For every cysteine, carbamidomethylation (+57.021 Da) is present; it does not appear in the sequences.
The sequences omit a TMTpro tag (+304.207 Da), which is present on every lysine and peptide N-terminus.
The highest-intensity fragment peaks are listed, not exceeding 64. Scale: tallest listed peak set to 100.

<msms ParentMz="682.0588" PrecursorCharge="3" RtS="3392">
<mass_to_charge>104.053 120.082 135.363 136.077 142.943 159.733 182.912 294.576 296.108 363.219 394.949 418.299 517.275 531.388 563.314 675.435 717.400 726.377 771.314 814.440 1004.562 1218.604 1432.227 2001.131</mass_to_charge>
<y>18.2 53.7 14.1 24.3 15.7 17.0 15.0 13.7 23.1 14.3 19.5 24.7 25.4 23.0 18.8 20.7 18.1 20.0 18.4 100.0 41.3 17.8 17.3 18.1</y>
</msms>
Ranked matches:
* LIGSVDDLLPSLPASSR, 0.90
Elemental formula: C84[13C]7H155N21[15N]2O29
Calculated monoisotopic mass: 2043.1537 Da
Bonds covered: 7 of 16
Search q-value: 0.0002
Source protein: Protein-tyrosine kinase 2-beta (Ptk2b, Q9QVP9)
Protein positions: 920-936
Observed mass: 2043.155 Da
Labelled peaks: y5 (517.275) | y7 (717.400) | y8 (814.440) | b1 (418.299) | b2 (531.388) | b4 (675.435) | b7 (1004.562)

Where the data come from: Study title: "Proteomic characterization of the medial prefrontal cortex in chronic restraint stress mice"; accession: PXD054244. The sample was taken from Mus musculus. The sample: material: medial prefrontal cortex. Protein digestion was performed with trypsin. Note that the instrument was Orbitrap Fusion Lumos.